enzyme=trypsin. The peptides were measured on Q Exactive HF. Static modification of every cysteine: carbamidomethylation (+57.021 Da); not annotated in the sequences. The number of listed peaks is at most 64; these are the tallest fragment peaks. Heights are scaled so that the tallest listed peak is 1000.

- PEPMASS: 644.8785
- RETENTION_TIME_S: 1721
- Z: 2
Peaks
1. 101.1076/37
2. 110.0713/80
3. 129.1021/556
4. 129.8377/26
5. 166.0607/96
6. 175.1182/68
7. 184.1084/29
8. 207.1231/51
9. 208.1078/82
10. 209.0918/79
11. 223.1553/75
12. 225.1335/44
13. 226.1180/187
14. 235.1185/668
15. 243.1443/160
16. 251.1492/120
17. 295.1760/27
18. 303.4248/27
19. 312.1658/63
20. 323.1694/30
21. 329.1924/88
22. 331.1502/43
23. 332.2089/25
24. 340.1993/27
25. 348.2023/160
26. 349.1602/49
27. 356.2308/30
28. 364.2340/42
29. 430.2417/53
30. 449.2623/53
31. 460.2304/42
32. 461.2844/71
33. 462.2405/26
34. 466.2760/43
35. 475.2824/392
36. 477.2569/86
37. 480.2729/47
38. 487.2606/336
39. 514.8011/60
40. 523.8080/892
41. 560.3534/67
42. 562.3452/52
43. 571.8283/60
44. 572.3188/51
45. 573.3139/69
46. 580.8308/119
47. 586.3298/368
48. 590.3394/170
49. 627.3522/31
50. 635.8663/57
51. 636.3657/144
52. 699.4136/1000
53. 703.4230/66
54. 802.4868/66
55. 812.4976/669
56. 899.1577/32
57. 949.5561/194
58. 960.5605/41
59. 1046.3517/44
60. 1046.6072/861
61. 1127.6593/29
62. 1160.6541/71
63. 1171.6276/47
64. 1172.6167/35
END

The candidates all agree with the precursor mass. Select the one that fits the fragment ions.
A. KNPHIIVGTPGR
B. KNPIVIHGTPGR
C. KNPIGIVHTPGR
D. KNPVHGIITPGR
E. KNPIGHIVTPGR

A - KNPHIIVGTPGR. Matches among the b and y ions: 20 for A, 14 for B, 12 for C, 12 for D and 12 for E.

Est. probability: 0.99
Assigned peaks: y1 at 175.1182; y3 at 329.1924; y4 at 430.2417; y5 at 487.2606; y6 at 586.3298; y7 at 699.4136; y8 at 812.4976; y9 at 949.5561; y9(2+) at 475.2824; y10 at 1046.6072; y10(2+) at 523.8080; y11 at 1160.6541; y11(2+) at 580.8308; b2 at 243.1443; b3 at 340.1993; b4 at 477.2569; b5 at 590.3394; b6 at 703.4230; b7 at 802.4868; b9 at 960.5605; y3-17 at 312.1658; y9-18(2+) at 466.2760; y10-18(2+) at 514.8011; y11-18(2+) at 571.8283; y11-17(2+) at 572.3188; b2-18 at 225.1335; b2-17 at 226.1180; b3-17 at 323.1694; b4-17 at 460.2304; b5-17 at 573.3139; a1 at 101.1076; a4 at 449.2623; a5 at 562.3452; p-18(2+) at 635.8663; p-17(2+) at 636.3657; int PH-28 at 207.1231; int HI-28 at 223.1553; int PH at 235.1185; int HI at 251.1492; int PHI at 348.2023; int NPH at 349.1602; int HII at 364.2340; int PHII at 461.2844; int PHIIV at 560.3534; Imm-H at 110.0713